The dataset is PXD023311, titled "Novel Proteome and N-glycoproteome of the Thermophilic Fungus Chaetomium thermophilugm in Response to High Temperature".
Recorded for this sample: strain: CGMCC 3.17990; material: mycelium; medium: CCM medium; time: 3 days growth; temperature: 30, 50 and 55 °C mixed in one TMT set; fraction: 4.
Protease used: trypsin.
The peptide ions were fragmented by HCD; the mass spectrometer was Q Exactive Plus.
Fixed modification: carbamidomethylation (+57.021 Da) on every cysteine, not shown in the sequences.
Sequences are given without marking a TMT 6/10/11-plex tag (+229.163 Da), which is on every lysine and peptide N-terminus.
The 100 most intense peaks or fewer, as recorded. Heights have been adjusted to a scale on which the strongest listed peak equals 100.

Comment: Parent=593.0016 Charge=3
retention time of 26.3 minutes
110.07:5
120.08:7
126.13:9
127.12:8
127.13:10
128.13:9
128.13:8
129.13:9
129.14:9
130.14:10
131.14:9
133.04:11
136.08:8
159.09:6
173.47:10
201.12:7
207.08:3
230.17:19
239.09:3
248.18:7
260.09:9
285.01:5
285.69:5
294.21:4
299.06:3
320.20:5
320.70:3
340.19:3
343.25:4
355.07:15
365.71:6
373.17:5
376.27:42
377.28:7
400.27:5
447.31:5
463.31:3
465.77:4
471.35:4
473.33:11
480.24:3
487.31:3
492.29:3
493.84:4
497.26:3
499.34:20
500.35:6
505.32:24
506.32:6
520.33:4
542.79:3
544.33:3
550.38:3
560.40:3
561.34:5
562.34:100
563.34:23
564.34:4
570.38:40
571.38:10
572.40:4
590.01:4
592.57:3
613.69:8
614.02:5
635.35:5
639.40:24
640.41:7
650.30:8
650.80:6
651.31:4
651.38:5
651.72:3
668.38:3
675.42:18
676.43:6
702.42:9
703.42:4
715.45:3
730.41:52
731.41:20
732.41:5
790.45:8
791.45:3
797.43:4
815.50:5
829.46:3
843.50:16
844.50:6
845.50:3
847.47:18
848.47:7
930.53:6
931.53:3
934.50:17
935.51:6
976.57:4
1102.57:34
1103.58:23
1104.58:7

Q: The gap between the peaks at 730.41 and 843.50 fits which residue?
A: The residue mass of leucine or isoleucine (L/I) is 113.08, which matches the gap of 113.09.

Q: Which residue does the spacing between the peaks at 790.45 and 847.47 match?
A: The separation is 57.02, consistent with glycine (G) at residue mass 57.02.

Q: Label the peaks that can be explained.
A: 126.13 [reporter ion] | 127.12 [reporter ion] | 127.13 [reporter ion] | 128.13 [reporter ion] | 128.13 [reporter ion] | 129.13 [reporter ion] | 129.14 [reporter ion] | 130.14 [reporter ion] | 131.14 [reporter ion] | 133.04 [imm. C(cam)] | 201.12 [int. LS] | 230.17 [whole tag] | 260.09 [int. SGD] | 343.25 [b1] | 373.17 [int. LSGD] | 376.27 [y1] | 377.28 [y1 13C] | 400.27 [b2] | 471.35 [a3] | 487.31 [y2-H2O] | 499.34 [b3] | 500.35 [b3 13C] | 505.32 [y2] | 506.32 [y2 13C] | 544.33 [y3-H2O] | 562.34 [y3] | 563.34 [y3 13C] | 564.34 [y3 13C2] | 570.38 [b4] | 571.38 [b4 13C] | 675.42 [y4] | 676.43 [y4 13C] | 702.42 [a5] | 703.42 [a5 13C] | 730.41 [b5] | 731.41 [b5 13C] | 790.45 [y5] | 791.45 [y5 13C] | 815.50 [a6] | 829.46 [y6-H2O] | 843.50 [b6] | 844.50 [b6 13C] | 845.50 [b6 13C2] | 847.47 [y6] | 848.47 [y6 13C] | 930.53 [b7] | 931.53 [b7 13C] | 934.50 [y7] | 935.51 [y7 13C] | 1102.57 [b9] | 1103.58 [b9 13C] | 1104.58 [b9 13C2]

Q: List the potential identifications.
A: LGVACLSGDLGEK (confidence 99%)

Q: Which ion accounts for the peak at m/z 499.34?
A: m/z 499.34 is b3: the first 3 residues (LGV), charge 1+.

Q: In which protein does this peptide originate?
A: Putative chitin synthase regulatory factor (CTHT_0059700, G0SEU1, Chaetomium thermophilum), residues 549 to 561.